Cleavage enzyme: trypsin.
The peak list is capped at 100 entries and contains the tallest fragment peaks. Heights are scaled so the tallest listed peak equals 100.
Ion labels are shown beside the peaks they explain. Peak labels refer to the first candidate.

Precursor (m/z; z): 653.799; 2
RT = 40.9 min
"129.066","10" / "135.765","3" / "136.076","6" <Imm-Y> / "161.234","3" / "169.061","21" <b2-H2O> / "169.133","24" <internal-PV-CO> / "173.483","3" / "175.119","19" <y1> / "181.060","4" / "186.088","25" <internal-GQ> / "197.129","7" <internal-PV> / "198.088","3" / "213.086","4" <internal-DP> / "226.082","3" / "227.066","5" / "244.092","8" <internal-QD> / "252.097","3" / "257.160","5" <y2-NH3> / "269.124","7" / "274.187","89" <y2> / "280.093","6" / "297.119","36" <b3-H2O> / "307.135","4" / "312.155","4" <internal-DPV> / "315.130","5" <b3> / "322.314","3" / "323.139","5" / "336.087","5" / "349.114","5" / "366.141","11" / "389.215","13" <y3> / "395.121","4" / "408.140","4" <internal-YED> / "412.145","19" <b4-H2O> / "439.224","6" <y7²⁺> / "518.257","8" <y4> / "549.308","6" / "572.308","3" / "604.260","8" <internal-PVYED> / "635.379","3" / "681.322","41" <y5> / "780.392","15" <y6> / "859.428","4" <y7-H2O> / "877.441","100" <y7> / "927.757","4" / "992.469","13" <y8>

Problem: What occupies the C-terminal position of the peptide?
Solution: The residue is arginine (R).

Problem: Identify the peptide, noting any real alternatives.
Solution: EGQDPVYEDVR (almost certain, 99%)

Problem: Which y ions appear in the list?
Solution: y1, y2, y3, y4, y5, y6, y7 and y8.